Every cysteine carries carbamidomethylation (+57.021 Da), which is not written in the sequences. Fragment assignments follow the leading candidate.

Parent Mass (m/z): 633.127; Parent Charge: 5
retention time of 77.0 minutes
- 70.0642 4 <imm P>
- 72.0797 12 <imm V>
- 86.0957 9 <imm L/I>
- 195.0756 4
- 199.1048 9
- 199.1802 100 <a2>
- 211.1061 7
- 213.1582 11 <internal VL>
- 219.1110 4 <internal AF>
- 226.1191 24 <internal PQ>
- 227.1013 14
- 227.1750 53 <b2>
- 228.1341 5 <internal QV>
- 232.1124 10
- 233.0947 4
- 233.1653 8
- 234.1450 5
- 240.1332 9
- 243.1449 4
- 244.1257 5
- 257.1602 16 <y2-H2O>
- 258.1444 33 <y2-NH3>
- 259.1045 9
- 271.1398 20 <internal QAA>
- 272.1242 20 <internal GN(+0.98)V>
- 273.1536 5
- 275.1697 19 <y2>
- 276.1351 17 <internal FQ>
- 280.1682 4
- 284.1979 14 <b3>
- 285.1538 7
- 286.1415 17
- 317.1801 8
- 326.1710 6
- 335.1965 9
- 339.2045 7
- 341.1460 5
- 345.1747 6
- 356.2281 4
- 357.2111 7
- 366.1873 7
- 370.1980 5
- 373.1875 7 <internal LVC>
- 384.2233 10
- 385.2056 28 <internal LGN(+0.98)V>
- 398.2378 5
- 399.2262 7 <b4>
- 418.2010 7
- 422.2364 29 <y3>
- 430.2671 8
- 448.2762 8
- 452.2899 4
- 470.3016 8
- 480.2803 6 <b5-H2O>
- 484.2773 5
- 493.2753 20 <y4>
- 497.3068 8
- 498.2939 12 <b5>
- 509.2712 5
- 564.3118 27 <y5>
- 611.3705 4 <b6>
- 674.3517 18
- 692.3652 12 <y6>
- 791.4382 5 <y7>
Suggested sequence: LLGN(+0.98)VLVCVLAHHFGHDFNPQVQAAFQK via the M+1 peak (prob. 30%) or LLGNVLVCVLAHHFGHDFNPQ(+0.98)VQAAFQK via the M+1 peak (prob. 25%) or LLGN(+0.98)VLVCVLAHHFGHDFNPQ(+0.98)VQAAFQK (prob. 20%) or LLGNVLVCVLAHHFGHDFN(+0.98)PQ(+0.98)VQAAFQK (prob. 10%)
Measured neutral mass: 3160.599 Da (M+1 peak)

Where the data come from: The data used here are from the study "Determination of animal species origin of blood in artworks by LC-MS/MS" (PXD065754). The sample: extract: tryptic peptide digest. Digestion protease: trypsin. Measurements were performed with timsTOF HT as the instrument.